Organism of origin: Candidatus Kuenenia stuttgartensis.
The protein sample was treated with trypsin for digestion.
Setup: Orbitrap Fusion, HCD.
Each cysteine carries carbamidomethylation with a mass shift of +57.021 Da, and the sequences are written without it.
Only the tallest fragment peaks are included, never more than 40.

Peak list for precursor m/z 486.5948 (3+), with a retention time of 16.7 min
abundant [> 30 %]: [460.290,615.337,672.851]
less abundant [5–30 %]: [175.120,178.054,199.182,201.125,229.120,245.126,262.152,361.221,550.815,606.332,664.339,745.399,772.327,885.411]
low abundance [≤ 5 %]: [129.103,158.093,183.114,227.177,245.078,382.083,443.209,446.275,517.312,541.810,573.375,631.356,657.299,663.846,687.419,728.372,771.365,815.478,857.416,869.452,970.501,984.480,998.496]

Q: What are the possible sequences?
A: IDEERQNIVVSR
Confidence: 99%

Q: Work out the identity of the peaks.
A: y1-NH3+ at 158.093, y1+ at 175.120, a2+ at 201.125, b2+ at 229.120, int(DE) at 245.078, y2-NH3+ at 245.126, y2+ at 262.152, y3+ at 361.221, b7++ at 443.209, y4+ at 460.290, y9-H2O++ at 541.810, y9++ at 550.815, y5+ at 573.375, y10-H2O++ at 606.332, y10++ at 615.337, y11-H2O++ at 663.846, y11-NH3++ at 664.339, y11++ at 672.851, y6+ at 687.419, b6+ at 771.365, y7+ at 815.478, a7+ at 857.416, b7+ at 885.411, a8+ at 970.501, b8+ at 998.496

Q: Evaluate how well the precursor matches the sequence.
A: The theoretical value, m/z 486.5951, yields a relative error of -0.6 ppm.

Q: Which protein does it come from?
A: 30S ribosomal protein S1 (rpsA, Q1PZV8, Kuenenia stuttgartiensis), residues 186 to 197 (not unique: other genes encoding it, 1).

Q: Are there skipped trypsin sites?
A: 1 in total, after R5.

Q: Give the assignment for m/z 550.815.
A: That's y9++ at m/z 550.815, in other words the last 9 residues (ERQNIVVSR), charge 2+.